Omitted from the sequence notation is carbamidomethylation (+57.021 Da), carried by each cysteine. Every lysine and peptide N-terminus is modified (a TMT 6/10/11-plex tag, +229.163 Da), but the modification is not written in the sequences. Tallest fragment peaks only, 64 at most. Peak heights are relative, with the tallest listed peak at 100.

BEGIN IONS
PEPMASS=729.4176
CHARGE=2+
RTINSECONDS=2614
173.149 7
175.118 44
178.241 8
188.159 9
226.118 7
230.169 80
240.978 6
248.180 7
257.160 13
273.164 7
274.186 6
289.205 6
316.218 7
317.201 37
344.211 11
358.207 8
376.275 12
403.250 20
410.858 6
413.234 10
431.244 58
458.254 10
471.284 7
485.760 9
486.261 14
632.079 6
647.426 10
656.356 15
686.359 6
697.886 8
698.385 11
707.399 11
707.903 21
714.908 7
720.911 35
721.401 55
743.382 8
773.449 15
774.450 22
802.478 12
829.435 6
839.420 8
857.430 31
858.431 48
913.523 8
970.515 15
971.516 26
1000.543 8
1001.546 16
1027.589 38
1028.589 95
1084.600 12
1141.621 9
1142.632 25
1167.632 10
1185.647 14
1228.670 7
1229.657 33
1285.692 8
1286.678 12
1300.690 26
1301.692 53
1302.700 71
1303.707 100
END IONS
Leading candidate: SNPQSNILTVR (0.99)
Modifications: only the fixed ones; Elemental formula: C59[13C]4H109N18[15N]O20; Precursor error: +0.4 ppm; Protein's organism: Felis catus
Identified fragments:
mz,ion
175.118,y1
230.169,whole tag
257.160,y2-NH3
274.186,y2
289.205,a1
317.201,b1
358.207,y3-NH3
403.250,a2
413.234,b2-H2O
431.244,b2
656.356,b4
743.382,b5
802.478,y7
829.435,a6
839.420,b6-H2O
857.430,b6
970.515,b7
1027.589,y9
1141.621,y10

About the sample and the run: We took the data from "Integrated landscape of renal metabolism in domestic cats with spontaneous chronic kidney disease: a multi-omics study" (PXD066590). The sample was taken from Felis catus. Experimental condition: material: kidney cortex. Cleaved with trypsin. Mass spectrometer: Orbitrap Fusion Lumos.